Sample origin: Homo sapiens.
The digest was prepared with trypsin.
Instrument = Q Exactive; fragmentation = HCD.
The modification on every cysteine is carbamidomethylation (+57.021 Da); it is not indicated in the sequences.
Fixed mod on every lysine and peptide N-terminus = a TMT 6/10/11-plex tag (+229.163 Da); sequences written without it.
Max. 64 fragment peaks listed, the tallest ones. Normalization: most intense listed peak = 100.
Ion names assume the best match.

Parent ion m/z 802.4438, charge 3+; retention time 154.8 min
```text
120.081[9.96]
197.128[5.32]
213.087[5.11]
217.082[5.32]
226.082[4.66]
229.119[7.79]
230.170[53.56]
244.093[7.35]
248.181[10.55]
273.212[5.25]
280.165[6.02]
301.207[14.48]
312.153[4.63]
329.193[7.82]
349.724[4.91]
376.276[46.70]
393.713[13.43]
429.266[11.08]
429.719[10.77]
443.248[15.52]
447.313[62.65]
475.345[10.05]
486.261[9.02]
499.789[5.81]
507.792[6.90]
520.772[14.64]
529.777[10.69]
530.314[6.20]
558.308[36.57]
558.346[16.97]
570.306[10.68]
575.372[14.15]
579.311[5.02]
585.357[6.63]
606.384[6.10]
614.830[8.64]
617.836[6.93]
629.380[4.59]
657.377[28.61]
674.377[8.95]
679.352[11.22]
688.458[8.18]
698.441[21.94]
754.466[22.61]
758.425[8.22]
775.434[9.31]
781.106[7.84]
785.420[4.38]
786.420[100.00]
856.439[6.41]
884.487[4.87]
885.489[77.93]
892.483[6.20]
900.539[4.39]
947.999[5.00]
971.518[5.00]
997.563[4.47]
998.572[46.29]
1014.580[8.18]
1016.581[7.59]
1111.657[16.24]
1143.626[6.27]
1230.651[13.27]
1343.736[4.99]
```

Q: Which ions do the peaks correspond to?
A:
internal SE: 217.082
internal EN-H2O: 226.082
internal EV: 229.119
cleaved tag: 230.170
internal EN: 244.093
a_1: 273.212
b_1: 301.207
y_1: 376.276
b_2: 429.266
internal LLSE: 443.248
y_2: 447.313
a_3: 530.314
b_3: 558.308
y_3-NH3: 558.346
y_3: 575.372
a_4: 629.380
b_4: 657.377
y_4: 688.458
a_5: 758.425
precursor-CH4SO³⁺: 781.106
b_5: 786.420
b_6: 885.489
y_6-CH4SO: 900.539
b_7: 998.572
y_7-CH4SO: 1014.580
b_8: 1111.657
y_8-CH4SO: 1143.626
y_9-CH4SO: 1230.651
y_10-CH4SO: 1343.736

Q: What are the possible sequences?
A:
- AQEVEVLLSENEM(ox)LQAK (90%)

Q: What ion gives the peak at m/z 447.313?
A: The identity of the m/z 447.313 peak is y_2: the last 2 residues (AK), charge 1+.